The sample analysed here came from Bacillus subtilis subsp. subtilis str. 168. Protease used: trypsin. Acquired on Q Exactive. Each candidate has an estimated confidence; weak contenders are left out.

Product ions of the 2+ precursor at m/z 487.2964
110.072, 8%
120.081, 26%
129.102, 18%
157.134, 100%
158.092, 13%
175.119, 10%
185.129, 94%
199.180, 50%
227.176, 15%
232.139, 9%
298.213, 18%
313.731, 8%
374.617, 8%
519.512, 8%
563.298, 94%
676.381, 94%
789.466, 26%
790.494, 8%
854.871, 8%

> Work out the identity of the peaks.
175.119 (y1), 232.139 (y2), 563.298 (y5), 676.381 (y6), 789.466 (y7), 185.129 (b2), 298.213 (b3), 158.092 (y1-NH3), 157.134 (a2), 199.180 (LI-CO internal), 227.176 (LI internal)

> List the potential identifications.
* ALILSMLGR 99%